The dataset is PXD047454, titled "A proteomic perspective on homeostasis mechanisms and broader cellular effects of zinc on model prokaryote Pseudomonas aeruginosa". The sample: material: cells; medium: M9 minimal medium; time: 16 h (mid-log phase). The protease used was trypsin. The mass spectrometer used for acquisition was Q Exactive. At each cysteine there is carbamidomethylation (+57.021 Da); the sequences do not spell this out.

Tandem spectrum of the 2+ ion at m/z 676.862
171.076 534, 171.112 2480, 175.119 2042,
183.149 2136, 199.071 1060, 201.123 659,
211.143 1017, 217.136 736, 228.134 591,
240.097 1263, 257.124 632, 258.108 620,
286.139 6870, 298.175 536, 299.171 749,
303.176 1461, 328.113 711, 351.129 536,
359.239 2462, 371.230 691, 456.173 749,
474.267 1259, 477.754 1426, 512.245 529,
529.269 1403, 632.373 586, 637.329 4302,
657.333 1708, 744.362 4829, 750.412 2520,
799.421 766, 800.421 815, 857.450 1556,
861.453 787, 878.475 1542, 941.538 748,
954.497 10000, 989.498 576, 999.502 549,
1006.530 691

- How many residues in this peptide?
  13 residues.

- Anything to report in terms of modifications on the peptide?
  None.

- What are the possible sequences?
  GLDLPISGAPEQR
Confidence: 0.99

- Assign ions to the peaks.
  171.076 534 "n/a", 171.112 2480 "b2+", 175.119 2042 "y1+",
183.149 2136 "LP-CO internal", 199.071 1060 "n/a", 201.123 659 "IS internal",
211.143 1017 "LP internal", 217.136 736 "n/a", 228.134 591 "n/a",
240.097 1263 "EQ-H2O internal", 257.124 632 "n/a", 258.108 620 "EQ internal",
286.139 6870 "b3+", 298.175 536 "PIS internal", 299.171 749 "n/a",
303.176 1461 "y2+", 328.113 711 "n/a", 351.129 536 "n/a",
359.239 2462 "n/a", 371.230 691 "n/a", 456.173 749 "n/a",
474.267 1259 "n/a", 477.754 1426 "y9++", 512.245 529 "y4-NH3+",
529.269 1403 "y4+", 632.373 586 "n/a", 637.329 4302 "n/a",
657.333 1708 "y6+", 744.362 4829 "y7+", 750.412 2520 "n/a",
799.421 766 "n/a", 800.421 815 "n/a", 857.450 1556 "y8+",
861.453 787 "n/a", 878.475 1542 "n/a", 941.538 748 "n/a",
954.497 10000 "y9+", 989.498 576 "n/a", 999.502 549 "n/a",
1006.530 691 "n/a"
Likely also present: ESEQQIYDALR, charge 2, m/z 676.33; its peaks: 359.239 y3+; 474.267 y4+; 637.329 y5+; 750.412 y6+; 878.475 y7+; 1006.530 y8+